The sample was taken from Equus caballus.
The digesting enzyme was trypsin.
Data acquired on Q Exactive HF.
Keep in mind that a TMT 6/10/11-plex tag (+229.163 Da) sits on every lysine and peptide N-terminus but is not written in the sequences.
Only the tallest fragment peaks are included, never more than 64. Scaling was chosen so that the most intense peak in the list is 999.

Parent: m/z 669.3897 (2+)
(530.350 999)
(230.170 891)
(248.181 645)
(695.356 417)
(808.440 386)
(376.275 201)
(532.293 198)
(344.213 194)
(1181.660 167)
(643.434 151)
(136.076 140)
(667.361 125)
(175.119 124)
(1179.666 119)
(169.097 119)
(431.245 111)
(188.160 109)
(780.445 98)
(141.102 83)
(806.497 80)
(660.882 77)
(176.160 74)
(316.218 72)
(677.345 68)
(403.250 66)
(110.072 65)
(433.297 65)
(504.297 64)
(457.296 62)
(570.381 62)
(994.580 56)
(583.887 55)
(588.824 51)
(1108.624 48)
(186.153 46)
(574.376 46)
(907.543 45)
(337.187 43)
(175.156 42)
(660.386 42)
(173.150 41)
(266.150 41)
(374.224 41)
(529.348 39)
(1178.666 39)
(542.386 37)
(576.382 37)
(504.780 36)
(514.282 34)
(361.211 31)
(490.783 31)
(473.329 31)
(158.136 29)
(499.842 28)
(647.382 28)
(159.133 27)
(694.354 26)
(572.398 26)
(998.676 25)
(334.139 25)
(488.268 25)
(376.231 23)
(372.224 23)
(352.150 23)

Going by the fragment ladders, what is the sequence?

The precursor sits at m/z 669.3897 with charge 2+, so the neutral mass is 1336.765 Da.

From a start of water plus a proton (19.018), the y ions read from the C-terminal end:
y1 376.275: +357.257 = K(+229.16)
y2 433.297: +57.022 = G
y3 530.350: +97.053 = P
y4 643.434: +113.084 = L/I
y5 806.497: +163.063 = Y
y6 907.543: +101.046 = T
y7 994.580: +87.037 = S
The whole peptide (MH+) lies 343.19 above the last y ion, matching N with the terminal +229.16

b series from the N-terminal end, starting value H+ (1.007):
b1 344.213: +343.206 = N with the terminal +229.16
b2 431.245: +87.032 = S
b3 532.293: +101.048 = T
b4 695.356: +163.063 = Y
b5 808.440: +113.084 = L/I
Mass difference, last b ion to MH+ minus H2O: 511.32 = residues left unassigned

The match is the peptide NSTYLPGK. Its calculated mass is 1336.776 Da. The masses do not tell L from I, so that choice is not read from the ladders.

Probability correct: 0.99
Ion assignments: 530.350 is y3+, 230.170 is cleaved tag, 695.356 is b4+, 808.440 is b5+, 376.275 is y1+, 532.293 is b3+, 344.213 is b1+, 643.434 is y4+, 136.076 is Imm-Y, 667.361 is a4+, 431.245 is b2+, 780.445 is a5+, 806.497 is y5+, 660.882 is precursor-NH3++, 316.218 is a1+, 677.345 is b4-H2O+, 403.250 is a2+, 433.297 is y2+, 504.297 is a3+, 994.580 is y7+, 907.543 is y6+, 660.386 is precursor-H2O++, 514.282 is b3-H2O+, 334.139 is int STY-H2O, 352.150 is int STY